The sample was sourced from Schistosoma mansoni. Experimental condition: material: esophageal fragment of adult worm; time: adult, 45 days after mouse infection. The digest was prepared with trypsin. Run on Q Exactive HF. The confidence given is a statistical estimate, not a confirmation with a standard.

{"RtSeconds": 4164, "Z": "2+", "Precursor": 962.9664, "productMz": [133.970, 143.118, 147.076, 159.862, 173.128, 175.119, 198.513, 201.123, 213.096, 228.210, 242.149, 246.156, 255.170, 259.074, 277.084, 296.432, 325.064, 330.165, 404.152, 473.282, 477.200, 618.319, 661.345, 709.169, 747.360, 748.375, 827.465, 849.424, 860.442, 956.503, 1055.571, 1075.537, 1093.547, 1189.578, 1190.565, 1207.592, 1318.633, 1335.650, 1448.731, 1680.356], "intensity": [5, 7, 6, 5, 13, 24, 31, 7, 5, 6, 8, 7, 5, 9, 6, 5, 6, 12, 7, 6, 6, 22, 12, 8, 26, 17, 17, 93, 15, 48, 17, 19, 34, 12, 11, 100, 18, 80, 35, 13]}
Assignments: 173.128 -> a2+, 175.119 -> y1+, 201.123 -> b2+, 242.149 -> int LQ, 246.156 -> y2+, 259.074 -> int EM(+15.99)-H2O, 277.084 -> int EM(+15.99), 330.165 -> b3+, 473.282 -> y4+, 477.200 -> b4+, 661.345 -> y6+, 748.375 -> y7+, 849.424 -> y8+, 1075.537 -> y10-H2O+, 1093.547 -> y10+, 1189.578 -> y11-H2O+, 1190.565 -> y11-NH3+, 1207.592 -> y11+, 1318.633 -> y12-NH3+, 1335.650 -> y12+, 1448.731 -> y13+
Suggested sequence: TVEM(+15.99)LQNMITSGMNIAR
Probability: 0.99
Mass error: -1.8 ppm | Bond coverage: 12 of 16 | Protein match: Pyruvate kinase (A0A3Q0KH21) | Protein positions: 72-88 | Species: Schistosoma mansoni | Precursor neutral mass: 1923.918 Da
Likely co-fragmented peptide: RVDELTIEVNTLTSQNSQLESENLR (3+), giving 618.319 -> y5+, 747.360 -> y6+, 827.465 -> b7+, 860.442 -> y7+, 956.503 -> b8+, 1055.571 -> b9+